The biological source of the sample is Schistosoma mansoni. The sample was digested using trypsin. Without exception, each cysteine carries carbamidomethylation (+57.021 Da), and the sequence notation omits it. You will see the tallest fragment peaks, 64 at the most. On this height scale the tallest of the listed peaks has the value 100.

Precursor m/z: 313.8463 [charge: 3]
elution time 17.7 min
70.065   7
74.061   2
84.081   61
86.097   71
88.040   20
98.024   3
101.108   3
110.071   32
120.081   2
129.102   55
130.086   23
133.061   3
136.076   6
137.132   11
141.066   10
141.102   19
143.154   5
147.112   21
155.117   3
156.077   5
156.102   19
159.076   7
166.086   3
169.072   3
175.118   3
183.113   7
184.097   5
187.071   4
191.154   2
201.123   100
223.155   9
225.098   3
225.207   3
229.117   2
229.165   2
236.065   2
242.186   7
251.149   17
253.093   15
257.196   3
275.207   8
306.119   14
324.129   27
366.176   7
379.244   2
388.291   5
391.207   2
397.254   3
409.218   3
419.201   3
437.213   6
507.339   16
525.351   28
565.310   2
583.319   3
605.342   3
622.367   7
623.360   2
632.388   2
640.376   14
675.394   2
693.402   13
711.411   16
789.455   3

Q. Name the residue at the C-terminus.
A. Lysine, K.

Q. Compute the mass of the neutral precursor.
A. The expression (m/z − 1.00728) × 3 evaluates to 938.517 Da.

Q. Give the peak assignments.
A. 74.061 y1++; 84.081 immonium K-NH3; 86.097 immonium L/I; 88.040 a1+; 101.108 immonium K; 110.071 immonium H; 129.102 y1-H2O+; 130.086 y1-NH3+; 147.112 y1+; 159.076 AD-CO internal; 187.071 AD internal; 201.123 a2+; 223.155 HL-CO internal; 225.098 DH-CO internal; 229.117 b2+; 242.186 LK internal; 251.149 HL internal; 253.093 DH internal; 257.196 y2-H2O+; 275.207 y2+; 324.129 ADH internal; 366.176 DHL internal; 379.244 HLK internal; 388.291 y3+; 437.213 IADH internal; 507.339 y4-H2O+; 525.351 y4+; 622.367 y5-H2O+; 640.376 y5+; 693.402 y6-H2O+; 711.411 y6+

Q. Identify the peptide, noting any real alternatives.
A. DIADHLKK
ID confidence: very high, 99%